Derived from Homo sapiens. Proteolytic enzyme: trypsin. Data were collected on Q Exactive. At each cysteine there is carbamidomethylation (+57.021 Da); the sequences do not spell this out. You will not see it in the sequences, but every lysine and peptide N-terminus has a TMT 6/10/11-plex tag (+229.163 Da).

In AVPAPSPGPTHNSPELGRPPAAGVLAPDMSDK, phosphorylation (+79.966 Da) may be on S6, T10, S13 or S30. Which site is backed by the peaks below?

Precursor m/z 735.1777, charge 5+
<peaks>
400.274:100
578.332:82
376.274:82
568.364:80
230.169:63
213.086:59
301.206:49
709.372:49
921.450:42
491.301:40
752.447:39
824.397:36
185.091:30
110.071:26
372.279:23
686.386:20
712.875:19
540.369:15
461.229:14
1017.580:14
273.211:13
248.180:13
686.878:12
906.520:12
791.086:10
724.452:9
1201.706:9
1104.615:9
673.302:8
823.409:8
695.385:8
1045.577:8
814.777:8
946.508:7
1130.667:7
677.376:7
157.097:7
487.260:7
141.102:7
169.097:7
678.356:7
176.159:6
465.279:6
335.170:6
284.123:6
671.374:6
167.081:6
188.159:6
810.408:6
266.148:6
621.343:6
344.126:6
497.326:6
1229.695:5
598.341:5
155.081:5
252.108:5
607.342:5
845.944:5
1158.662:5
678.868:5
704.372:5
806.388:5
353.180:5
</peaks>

The signal assigned to b11++ at 621.343 and b10 at 1104.615 is compatible with S13 and not with T10. Evidence: b6 at 752.447, b8 at 906.520 and b10 at 1104.615. Fits S13. Does not fit S6. The assignment to S13 agrees with y3 at 578.332, y4 at 709.372 and y6 at 921.450, while the assignment to S30 does not. The site is S13, that is, AVPAPSPGPTHNS[+79.9663]PELGRPPAAGVLAPDMSDK.

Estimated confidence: secure
Fragment matches: 110.07: Imm-H, 141.10: internal-PA-CO, 155.08: internal-PG, 157.10: internal-GV, 167.08: internal-PS-H2O, 169.10: internal-PA, 185.09: internal-PS, 213.09: internal-PD, 230.17: whole tag, 252.11: internal-HN, 266.15: internal-PAP, 273.21: a1, 284.12: internal-APD, 301.21: b1, 344.13: internal-PDM, 353.18: internal-PAPS, 372.28: a2, 376.27: y1, 400.27: b2, 461.23: y6++, 491.30: y2, 497.33: b3, 540.37: a4, 568.36: b4, 578.33: y3, 621.34: b11++, 709.37: y4, 712.88: b13-H3PO4++, 724.45: a6, 752.45: b6, 806.39: y5-H2O, 823.41: b23+++, 824.40: y5, 906.52: b8, 921.45: y6, 1104.62: b10